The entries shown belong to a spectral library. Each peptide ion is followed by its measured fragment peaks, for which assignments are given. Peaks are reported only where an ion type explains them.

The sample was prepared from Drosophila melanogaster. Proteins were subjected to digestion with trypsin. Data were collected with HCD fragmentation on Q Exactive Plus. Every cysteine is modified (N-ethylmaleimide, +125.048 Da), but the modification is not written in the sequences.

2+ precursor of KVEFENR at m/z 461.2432
  [72.082, 21] (immonium V)
  [84.045, 5] (immonium E-H2O)
  [84.082, 100] (immonium K-NH3)
  [87.056, 5] (immonium N)
  [101.108, 15] (a1)
  [102.055, 4] (immonium E)
  [175.119, 11] (y1)
  [210.161, 5] (b2-H2O)
  [211.144, 7] (b2-NH3)
  [228.171, 9] (b2)
  [289.162, 20] (y2)
  [357.214, 5] (b3)
  [418.204, 4] (y3)
  [452.236, 5] (parent-H2O^2+)
  [452.730, 43] (parent-NH3^2+)
  [565.273, 20] (y4)
  [633.324, 4] (b5)
  [676.302, 6] (y5-H2O)
  [694.316, 70] (y5)
  [793.384, 44] (y6)
Confidence: 99%